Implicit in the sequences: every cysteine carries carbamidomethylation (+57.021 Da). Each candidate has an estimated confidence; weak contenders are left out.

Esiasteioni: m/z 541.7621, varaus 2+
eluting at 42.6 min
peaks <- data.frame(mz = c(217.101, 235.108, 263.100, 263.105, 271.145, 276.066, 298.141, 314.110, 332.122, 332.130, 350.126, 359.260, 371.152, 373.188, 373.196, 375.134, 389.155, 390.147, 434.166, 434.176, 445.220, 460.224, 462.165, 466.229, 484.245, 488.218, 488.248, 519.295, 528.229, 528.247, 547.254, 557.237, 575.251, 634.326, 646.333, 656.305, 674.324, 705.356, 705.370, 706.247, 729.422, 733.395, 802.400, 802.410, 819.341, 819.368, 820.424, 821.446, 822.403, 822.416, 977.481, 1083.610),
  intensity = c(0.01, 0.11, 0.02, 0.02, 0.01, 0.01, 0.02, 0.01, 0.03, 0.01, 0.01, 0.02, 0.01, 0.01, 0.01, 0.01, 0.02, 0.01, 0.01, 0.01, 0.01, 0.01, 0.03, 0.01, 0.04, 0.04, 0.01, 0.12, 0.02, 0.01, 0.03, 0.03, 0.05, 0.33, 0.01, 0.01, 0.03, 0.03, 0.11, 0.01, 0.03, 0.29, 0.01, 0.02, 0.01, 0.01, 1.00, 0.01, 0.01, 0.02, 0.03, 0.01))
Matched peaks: [(359.260, "y3+ +LVK"), (519.295, "y4+ +C"), (634.326, "y5+ +D"), (733.395, "y6+ +V"), (820.424, "y7+ +S"), (484.245, "y8++ +F"), (263.105, "b2+ +DF"), (802.410, "y7-H2O+"), (332.122, "b3-H2O+"), (706.247, "b6-H2O+"), (819.341, "b7-H2O+"), (235.108, "a2+"), (276.066, "internal DC"), (373.188, "internal CLV"), (375.134, "internal VDC"), (462.165, "internal SVDC"), (488.218, "internal VDCL")]
Potential peptides:
- DFSVDCLVK, probability 99%
Modified residues: only the fixed ones; Calculated mass: 1081.5114 Da; Share of listed intensity explained: 75%; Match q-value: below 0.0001

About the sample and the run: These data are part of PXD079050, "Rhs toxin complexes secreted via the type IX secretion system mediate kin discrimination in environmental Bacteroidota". Biological source: Chryseobacterium nematophagum. Recorded for this sample: material: culture supernatant (secreted proteins); time: overnight culture; extract: TCA precipitation. Digestion enzyme: trypsin. MS/MS acquired on timsTOF HT.